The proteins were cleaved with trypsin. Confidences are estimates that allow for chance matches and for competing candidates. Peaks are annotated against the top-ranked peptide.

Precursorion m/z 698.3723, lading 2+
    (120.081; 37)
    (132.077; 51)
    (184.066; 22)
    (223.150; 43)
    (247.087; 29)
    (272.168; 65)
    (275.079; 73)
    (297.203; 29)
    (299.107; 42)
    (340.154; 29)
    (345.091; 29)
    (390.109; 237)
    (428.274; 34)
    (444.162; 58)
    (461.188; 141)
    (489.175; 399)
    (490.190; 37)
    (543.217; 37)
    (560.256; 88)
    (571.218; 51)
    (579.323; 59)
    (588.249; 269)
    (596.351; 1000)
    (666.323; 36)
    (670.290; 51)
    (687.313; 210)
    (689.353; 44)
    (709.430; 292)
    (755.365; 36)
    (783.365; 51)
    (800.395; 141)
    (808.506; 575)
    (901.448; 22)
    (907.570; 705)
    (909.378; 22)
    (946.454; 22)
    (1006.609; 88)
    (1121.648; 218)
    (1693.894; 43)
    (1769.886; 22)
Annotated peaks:
mz,ion
687.313,y_4+
800.395,y_5+ +I
596.351,b_6+
709.430,b_7+ +I
670.290,y_4-NH3+
579.323,b_6-NH3+
Interpretation: SALNPLIYYWR
Match probability: 0.60
Competing matches: none in contention
Neutral mass: 1394.730 Da